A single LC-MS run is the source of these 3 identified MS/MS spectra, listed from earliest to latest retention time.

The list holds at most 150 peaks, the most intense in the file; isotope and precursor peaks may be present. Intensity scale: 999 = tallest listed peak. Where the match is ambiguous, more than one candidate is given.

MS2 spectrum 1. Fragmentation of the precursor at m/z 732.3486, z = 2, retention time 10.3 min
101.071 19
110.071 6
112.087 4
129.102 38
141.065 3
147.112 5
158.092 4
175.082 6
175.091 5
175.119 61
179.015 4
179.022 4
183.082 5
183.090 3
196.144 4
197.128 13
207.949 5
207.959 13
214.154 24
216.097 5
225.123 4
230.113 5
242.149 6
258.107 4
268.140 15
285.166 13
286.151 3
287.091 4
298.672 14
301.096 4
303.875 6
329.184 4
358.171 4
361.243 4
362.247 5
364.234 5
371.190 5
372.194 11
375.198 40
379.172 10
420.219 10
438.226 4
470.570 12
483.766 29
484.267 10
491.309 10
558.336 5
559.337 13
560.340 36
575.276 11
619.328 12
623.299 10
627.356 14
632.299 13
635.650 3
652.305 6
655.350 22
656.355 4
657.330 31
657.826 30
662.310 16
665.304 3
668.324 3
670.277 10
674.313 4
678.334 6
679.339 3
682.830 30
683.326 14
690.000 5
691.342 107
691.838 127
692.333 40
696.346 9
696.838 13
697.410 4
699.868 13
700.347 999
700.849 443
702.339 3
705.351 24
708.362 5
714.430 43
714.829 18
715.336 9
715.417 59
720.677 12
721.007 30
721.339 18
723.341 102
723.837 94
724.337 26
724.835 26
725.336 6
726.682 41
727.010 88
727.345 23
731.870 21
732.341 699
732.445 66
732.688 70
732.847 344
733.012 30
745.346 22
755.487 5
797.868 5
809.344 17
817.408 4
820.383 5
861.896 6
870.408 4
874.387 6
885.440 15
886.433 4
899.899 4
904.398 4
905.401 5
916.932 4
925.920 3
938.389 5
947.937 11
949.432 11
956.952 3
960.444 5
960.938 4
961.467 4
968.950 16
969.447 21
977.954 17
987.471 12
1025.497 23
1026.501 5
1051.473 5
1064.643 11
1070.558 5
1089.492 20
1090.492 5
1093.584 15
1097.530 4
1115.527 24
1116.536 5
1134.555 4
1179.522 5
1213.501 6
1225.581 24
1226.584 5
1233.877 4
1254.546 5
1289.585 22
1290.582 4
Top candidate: QRQLEM[Oxidation]SAEAER - 90%
Molecular formula: C57H98N20O23S
Observed mass: 1462.683 Da
Peak labels:
175.12 y1
375.20 y3
575.28 y5
662.31 y6
809.34 y7
938.39 y8
1051.47 y9
1179.52 y10
668.32 y11(2+)
285.17 b2
655.35 b5
1089.49 b9
1289.59 b11
158.09 y1-17
286.15 y2-18
358.17 y3-17
745.35 y7-64
874.39 y8-64
987.47 y9-64
1115.53 y10-64
268.14 b2-17
1025.50 b9-64
1225.58 b11-64
101.07 a1
627.36 a5
700.35 prec-64(2+)
723.34 prec-18(2+)
112.09 immonium R-17
656.36 b5 isotope
700.85 prec-64(2+) isotope
723.84 prec-18(2+) isotope
724.34 prec-18(2+) 2nd isotope
724.84 prec-18(2+) 3rd isotope
1026.50 b9-64 isotope
1090.49 b9 isotope
1116.54 y10-64 isotope
1226.58 b11-64 isotope
1290.58 b11 isotope

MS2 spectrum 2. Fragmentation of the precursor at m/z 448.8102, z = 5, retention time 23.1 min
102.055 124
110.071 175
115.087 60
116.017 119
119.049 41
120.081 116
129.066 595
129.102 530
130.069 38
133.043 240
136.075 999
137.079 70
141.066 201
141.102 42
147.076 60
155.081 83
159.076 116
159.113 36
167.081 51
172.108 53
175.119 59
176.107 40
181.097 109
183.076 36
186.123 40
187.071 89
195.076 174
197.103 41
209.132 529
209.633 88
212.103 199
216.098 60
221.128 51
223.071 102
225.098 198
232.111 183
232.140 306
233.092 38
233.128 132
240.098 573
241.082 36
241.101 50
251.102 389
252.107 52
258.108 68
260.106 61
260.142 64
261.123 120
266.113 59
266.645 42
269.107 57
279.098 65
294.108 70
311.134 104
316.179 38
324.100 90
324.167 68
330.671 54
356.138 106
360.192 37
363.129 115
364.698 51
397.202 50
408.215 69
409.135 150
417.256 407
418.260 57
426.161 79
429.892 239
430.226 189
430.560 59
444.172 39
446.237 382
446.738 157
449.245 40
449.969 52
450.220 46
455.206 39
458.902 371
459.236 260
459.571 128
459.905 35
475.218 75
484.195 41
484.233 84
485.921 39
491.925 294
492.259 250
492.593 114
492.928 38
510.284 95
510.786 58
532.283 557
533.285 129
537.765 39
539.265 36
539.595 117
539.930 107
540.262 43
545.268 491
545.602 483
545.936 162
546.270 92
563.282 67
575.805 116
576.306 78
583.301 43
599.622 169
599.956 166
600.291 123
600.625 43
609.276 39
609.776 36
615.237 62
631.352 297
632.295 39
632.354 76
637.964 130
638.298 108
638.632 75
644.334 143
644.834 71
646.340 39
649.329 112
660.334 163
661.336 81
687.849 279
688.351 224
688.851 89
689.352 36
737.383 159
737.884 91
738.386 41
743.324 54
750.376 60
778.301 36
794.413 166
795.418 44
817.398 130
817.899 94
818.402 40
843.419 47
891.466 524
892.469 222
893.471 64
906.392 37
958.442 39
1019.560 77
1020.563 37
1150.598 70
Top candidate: EQADYC[Carbamidomethyl]VSHMKPYVDGKGR - 99%
Molecular formula: C95H146N28O31S2
Observed mass: 2239.015 Da
Peak labels:
175.12 y1
232.14 y2
417.26 y4
209.13 y4(2+)
532.28 y5
266.65 y5(2+)
631.35 y6
316.18 y6(2+)
794.41 y7
891.47 y8
446.24 y8(2+)
1019.56 y9
510.28 y9(2+)
1150.60 y10
575.81 y10(2+)
644.33 y11(2+)
429.89 y11(3+)
687.85 y12(2+)
458.90 y12(3+)
737.38 y13(2+)
491.93 y13(3+)
817.40 y14(2+)
545.27 y14(3+)
599.62 y15(3+)
637.96 y16(3+)
258.11 b2
444.17 b4
172.11 y3-17(2+)
240.10 b2-18
241.08 b2-17
311.13 b3-18
426.16 b4-18
102.06 a1
159.08 int. AD-28
186.12 int. GK
187.07 int. AD
197.10 int. SH-28
225.10 int. SH
232.11 int. C[Carbamidomethyl]V-28
233.13 int. PY-28
251.10 int. DY-28
260.11 int. C[Carbamidomethyl]V
260.14 int. MK
261.12 int. PY
269.11 int. HM
279.10 int. DY
324.10 int. YC[Carbamidomethyl]
324.17 int. VSH
356.14 int. SHM
360.19 int. PYV
397.20 int. HMK
455.21 int. VSHM
475.22 int. PYVD
484.20 int. C[Carbamidomethyl]VSH
484.23 int. SHMK
660.33 int. PYVDGK
110.07 immonium H
133.04 immonium C(cam)
136.08 immonium Y
137.08 immonium Y isotope
209.63 y4(2+) isotope
241.10 b2-18 isotope
252.11 int. DY-28 isotope
418.26 y4 isotope
430.23 y11(3+) isotope
430.56 y11(3+) 2nd isotope
446.74 y8(2+) isotope
459.24 y12(3+) isotope
459.57 y12(3+) 2nd isotope
459.91 y12(3+) 3rd isotope
492.26 y13(3+) isotope
492.59 y13(3+) 2nd isotope
492.93 y13(3+) 3rd isotope
510.79 y9(2+) isotope
533.29 y5 isotope
545.60 y14(3+) isotope
545.94 y14(3+) 2nd isotope
546.27 y14(3+) 3rd isotope
576.31 y10(2+) isotope
599.96 y15(3+) isotope
600.29 y15(3+) 2nd isotope
600.63 y15(3+) 3rd isotope
632.35 y6 isotope
638.30 y16(3+) isotope
638.63 y16(3+) 2nd isotope
644.83 y11(2+) isotope
661.34 int. PYVDGK isotope
688.35 y12(2+) isotope
688.85 y12(2+) 2nd isotope
689.35 y12(2+) 3rd isotope
737.88 y13(2+) isotope
738.39 y13(2+) 2nd isotope
795.42 y7 isotope
817.90 y14(2+) isotope
818.40 y14(2+) 2nd isotope
892.47 y8 isotope
893.47 y8 2nd isotope
1020.56 y9 isotope

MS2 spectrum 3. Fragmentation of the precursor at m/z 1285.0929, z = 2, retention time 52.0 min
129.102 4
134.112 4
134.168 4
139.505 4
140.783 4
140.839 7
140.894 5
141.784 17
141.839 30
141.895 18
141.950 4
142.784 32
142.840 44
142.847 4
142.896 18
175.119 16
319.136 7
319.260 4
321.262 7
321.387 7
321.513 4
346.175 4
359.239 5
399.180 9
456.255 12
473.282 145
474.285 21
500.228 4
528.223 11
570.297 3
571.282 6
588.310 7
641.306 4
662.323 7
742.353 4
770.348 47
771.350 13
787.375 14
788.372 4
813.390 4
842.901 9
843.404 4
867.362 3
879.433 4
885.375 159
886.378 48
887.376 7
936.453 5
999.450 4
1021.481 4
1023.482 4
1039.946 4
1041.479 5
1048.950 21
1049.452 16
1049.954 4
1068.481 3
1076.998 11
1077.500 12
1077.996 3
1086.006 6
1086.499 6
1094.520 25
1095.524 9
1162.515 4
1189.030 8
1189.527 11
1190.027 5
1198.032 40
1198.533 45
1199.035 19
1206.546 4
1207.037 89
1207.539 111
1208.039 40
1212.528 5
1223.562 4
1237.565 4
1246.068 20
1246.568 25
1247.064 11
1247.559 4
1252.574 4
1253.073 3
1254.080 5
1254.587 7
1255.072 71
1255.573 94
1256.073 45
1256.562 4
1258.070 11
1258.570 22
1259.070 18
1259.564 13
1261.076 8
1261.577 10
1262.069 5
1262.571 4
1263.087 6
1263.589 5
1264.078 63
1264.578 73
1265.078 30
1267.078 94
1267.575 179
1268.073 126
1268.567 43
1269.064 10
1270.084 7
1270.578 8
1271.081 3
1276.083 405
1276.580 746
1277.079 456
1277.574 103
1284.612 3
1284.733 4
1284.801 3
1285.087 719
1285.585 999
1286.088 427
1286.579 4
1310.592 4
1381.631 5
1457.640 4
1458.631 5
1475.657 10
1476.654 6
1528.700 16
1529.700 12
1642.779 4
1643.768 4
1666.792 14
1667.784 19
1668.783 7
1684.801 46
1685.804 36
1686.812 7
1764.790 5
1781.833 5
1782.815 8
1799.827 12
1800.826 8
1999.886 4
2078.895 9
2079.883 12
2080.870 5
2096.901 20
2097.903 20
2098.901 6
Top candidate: [Gln->pyro-Glu]-QMRELEDRFASEASGYQDNIAR - 90%
Molecular formula: C107H165N33O39S
Observed mass: 2568.171 Da
Peak labels:
175.12 y1
359.24 y3
473.28 y4
588.31 y5
879.43 y7
936.45 y8
1023.48 y9
1094.52 y10
1223.56 y11
1310.59 y12
1381.63 y13
1528.70 y14
1684.80 y15
842.90 y15(2+)
1799.83 y16
1021.48 y18(2+)
1086.01 y19(2+)
399.18 b3
528.22 b4
641.31 b5
770.35 b6
885.38 b7
1041.48 b8
1475.66 b12
2096.90 b18
1048.95 b18(2+)
1162.52 b20(2+)
1198.03 b21(2+)
456.26 y4-17
570.30 y5-18
571.28 y5-17
1206.55 y11-17
1666.79 y15-18
1667.78 y15-17
1782.82 y16-17
1077.00 y19-18(2+)
867.36 b7-18
1457.64 b12-18
1458.63 b12-17
2078.90 b18-18
2079.88 b18-17
1039.95 b18-18(2+)
1189.03 b21-18(2+)
500.23 a4
742.35 a6
1276.08 prec-18(2+)
1276.58 prec-17(2+)
1285.09 prec(2+)
474.29 y4 isotope
771.35 b6 isotope
843.40 y15(2+) isotope
886.38 b7 isotope
887.38 b7 2nd isotope
1049.45 b18(2+) isotope
1049.95 b18(2+) 2nd isotope
1077.50 y19-18(2+) isotope
1078.00 y19-18(2+) 2nd isotope
1086.50 y19(2+) isotope
1095.52 y10 isotope
1189.53 b21-18(2+) isotope
1190.03 b21-18(2+) 2nd isotope
1198.53 b21(2+) isotope
1199.04 b21(2+) 2nd isotope
1277.08 prec-17(2+) isotope
1277.57 prec-17(2+) 2nd isotope
1285.59 prec(2+) isotope
1286.09 prec(2+) 2nd isotope
1286.58 prec(2+) 3rd isotope
1476.65 b12 isotope
1529.70 y14 isotope
1668.78 y15-17 isotope
1685.80 y15 isotope
1686.81 y15 2nd isotope
1800.83 y16 isotope
2080.87 b18-17 isotope
2097.90 b18 isotope
2098.90 b18 2nd isotope

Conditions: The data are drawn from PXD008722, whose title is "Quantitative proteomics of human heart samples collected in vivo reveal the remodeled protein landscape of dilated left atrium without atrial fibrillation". Sample from Homo sapiens. Deep label-free proteomics of cardiac biopsies taken during mitral valve surgery from patients with mitral valve regurgitation and dilated left atrium but no atrial fibrillation, comparing right atrium, left atrium and left ventricle. These runs cover only right atrial biopsies from three individuals, each pre-fractionated into 12 high-pH fractions. Conditions of this sample: material: right atrium biopsy; clinical group: mitral valve regurgitation; fraction: 9. Proteolytic enzyme: trypsin. The peptide ions were fragmented by HCD; the mass spectrometer was Q Exactive.